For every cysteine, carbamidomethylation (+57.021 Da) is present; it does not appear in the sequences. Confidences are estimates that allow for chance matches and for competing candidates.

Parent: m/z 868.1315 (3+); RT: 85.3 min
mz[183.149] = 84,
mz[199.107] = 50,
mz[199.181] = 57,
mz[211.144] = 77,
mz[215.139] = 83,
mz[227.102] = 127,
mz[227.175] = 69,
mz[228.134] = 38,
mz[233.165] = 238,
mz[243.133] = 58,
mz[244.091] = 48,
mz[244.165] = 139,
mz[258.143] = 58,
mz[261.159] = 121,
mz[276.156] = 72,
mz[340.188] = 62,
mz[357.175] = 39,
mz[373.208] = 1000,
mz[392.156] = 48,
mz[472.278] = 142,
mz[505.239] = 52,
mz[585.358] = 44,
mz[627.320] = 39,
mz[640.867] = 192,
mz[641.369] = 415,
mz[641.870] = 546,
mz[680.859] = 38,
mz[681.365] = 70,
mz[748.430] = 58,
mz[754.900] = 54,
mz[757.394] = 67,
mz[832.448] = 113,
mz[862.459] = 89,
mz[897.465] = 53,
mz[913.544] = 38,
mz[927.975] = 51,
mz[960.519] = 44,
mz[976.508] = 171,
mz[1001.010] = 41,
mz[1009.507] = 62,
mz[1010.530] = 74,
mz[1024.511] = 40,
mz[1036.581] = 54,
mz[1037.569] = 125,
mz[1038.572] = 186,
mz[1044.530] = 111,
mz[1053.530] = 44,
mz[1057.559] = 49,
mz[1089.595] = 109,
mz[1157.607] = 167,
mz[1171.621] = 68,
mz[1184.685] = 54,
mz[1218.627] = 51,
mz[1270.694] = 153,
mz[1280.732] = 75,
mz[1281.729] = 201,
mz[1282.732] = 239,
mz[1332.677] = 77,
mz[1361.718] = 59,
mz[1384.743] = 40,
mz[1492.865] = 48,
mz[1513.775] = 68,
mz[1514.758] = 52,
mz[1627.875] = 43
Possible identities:
  LFTQWRPDLINELNNYLVPEK - 0.99
Elemental formula: C121H184N30O34; Precursor mass error: +5.2 ppm; Intensity explained: 55%; Bonds covered: 14 of 20; Neutral mass: 2601.373 Da; Order not shown by the fragments: L1-F2, T3-R6, P7-D8, E20-K21
What each peak is: 199.107: int. PE-CO, 199.181: int. LI-CO, 215.139: int. EL-CO, 227.102: int. PE, 227.175: int. LI, 228.134: int. IN, 233.165: a2+, 243.133: int. EL, 244.091: int. NE, 258.143: y2-H2O+, 261.159: b2+, 276.156: y2+, 357.175: int. INE, 373.208: y3+, 392.156: int. NNY, 472.278: y4+, 505.239: int. LNNY, 585.358: y5+, 748.430: y6+, 757.394: b12++, 832.448: b6+, 862.459: y7+, 927.975: b15++, 976.508: y8+, 1001.010: b16-NH3++, 1009.507: b16++, 1044.530: b8+, 1089.595: y9+, 1157.607: b9+, 1171.621: y19++, 1218.627: y10+, 1270.694: b10+, 1332.677: y11+, 1384.743: b11+, 1513.775: b12+

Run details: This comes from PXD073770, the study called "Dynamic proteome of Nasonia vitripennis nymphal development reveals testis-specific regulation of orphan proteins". Taxonomy: Nasonia vitripennis. The digesting enzyme was trypsin. The mass spectrometer was Q Exactive HF.